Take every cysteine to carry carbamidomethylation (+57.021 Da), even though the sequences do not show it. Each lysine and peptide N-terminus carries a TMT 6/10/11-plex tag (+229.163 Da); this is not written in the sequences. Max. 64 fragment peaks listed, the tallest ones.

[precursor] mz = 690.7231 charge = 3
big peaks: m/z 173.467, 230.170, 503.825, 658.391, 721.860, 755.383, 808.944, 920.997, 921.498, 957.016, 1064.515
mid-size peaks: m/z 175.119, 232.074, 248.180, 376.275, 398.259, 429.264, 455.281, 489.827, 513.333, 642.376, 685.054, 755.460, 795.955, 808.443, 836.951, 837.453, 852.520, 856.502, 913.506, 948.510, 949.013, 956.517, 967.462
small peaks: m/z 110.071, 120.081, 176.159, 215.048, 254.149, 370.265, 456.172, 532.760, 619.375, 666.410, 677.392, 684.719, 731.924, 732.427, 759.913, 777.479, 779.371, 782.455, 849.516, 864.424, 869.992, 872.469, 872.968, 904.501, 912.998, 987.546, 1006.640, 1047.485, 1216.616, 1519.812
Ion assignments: 175.119 -> y1+; 755.383 -> y6+; 967.462 -> y8+; 1064.515 -> y9+; 532.760 -> y9++; 759.913 -> y11++; 808.443 -> y12++; 836.951 -> y13++; 872.469 -> y14++; 398.259 -> b2+; 455.281 -> b3+; 1006.640 -> b6+; 503.825 -> b6++; 658.391 -> b9++; 731.924 -> b10++; 795.955 -> b11++; 912.998 -> b13++; 1047.485 -> y9-NH3+; 370.265 -> a2+; 684.719 -> precursor-H2O+++; 120.081 -> immonium F; 230.170 -> cleaved tag; 685.054 -> precursor-H2O+++ M+1; 732.427 -> b10++ M+1; 808.944 -> y12++ M+1; 837.453 -> y13++ M+1; 872.968 -> y14++ M+1
Best candidate: PAGPPKPPDFQFSAR - 0.99
Elemental formula: C91[13C]8H150N22[15N]2O24 | Explained intensity: 53% | Bonds covered: 11 of 14 | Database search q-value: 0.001 | From protein: Putative pre-mRNA splicing factor (CTHT_0011550, G0S0X2) | Measured neutral mass: 2069.147 Da

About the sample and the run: The sample analysed here came from Thermochaetoides thermophila. Conditions of this sample: strain: CGMCC 3.17990; material: mycelium; medium: CCM medium; time: 3 days growth; temperature: 30, 50 and 55 °C mixed in one TMT set; fraction: 2. The peptides result from digestion with trypsin. Mass spectrometer Q Exactive Plus, fragmentation HCD.